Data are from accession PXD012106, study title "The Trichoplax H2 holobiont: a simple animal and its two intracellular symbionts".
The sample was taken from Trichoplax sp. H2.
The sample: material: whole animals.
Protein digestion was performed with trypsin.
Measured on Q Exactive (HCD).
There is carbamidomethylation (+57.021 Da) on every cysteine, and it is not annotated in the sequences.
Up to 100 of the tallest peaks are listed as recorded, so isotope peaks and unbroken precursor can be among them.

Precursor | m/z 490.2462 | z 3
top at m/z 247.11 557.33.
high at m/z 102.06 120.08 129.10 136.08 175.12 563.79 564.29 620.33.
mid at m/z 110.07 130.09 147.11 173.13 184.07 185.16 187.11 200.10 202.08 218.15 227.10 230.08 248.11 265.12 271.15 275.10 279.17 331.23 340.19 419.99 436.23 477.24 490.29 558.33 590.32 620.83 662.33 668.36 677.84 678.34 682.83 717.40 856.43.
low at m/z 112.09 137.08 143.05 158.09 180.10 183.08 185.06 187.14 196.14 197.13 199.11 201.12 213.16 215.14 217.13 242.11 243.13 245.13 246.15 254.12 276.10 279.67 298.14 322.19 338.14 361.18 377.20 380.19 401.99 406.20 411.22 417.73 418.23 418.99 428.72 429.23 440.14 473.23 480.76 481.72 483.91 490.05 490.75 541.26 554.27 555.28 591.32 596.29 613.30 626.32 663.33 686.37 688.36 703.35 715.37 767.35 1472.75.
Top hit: NDINRPPPEFNR
Certainty: secure
PTMs: none
Calculated monoisotopic mass: 1467.7219 Da
Error: -3.5 ppm
Share of listed intensity explained: 32%
Protein: FERM domain-containing protein (TRIADDRAFT_64069, B3S275)
Precursor neutral mass: 1467.717 Da
Peptide ends: one end was not made by the enzyme
Residues whose order the peaks leave open: N4-R5, P8-E9, F10-N11
Assignments: 175.12 y1+, 436.23 y3+, 662.33 y5+, 380.19 y6++, 856.43 y7+, 428.72 y7++, 563.79 y9++, 620.33 y10++, 677.84 y11++, 230.08 b2+, 613.30 b5+, 158.09 y1-NH3+, 271.15 y2-H2O+, 555.28 y9-NH3++, 202.08 a2+, 102.06 imm E, 112.09 imm R-NH3, 120.08 imm F, 564.29 y9++ 13C, 620.83 y10++ 13C, 663.33 y5+ 13C, 678.34 y11++ 13C